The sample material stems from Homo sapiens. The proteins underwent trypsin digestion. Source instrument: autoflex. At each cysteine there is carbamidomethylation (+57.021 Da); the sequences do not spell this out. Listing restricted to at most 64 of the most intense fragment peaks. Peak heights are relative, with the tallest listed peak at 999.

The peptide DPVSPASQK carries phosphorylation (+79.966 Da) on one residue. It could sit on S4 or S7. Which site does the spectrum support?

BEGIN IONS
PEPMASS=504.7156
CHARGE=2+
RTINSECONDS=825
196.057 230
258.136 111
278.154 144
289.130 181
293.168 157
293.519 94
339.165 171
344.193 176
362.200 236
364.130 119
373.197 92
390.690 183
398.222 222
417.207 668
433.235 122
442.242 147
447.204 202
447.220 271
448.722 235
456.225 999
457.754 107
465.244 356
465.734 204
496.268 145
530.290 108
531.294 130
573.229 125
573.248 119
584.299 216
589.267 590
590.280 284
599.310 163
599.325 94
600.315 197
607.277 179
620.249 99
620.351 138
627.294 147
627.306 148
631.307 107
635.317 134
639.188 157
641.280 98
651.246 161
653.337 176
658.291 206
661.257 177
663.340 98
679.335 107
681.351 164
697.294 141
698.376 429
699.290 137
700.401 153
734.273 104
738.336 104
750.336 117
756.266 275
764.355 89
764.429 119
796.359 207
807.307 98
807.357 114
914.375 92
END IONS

The evidence from y3 at 362.200, y4 at 433.235 and y5 at 530.290 fits S4 and not S7. The site is S4: DPVS[Phospho]PASQK.

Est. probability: 0.99
Fragment ions: 344.193 [y3-H2O]; 362.200 [y3]; 398.222 [y8-H3PO4^2+]; 433.235 [y4]; 447.204 [y8^2+]; 530.290 [y5]; 599.310 [y6-H3PO4]; 697.294 [y6]; 698.376 [y7-H3PO4]; 734.273 [b7]; 764.355 [b8-H3PO4]; 796.359 [y7]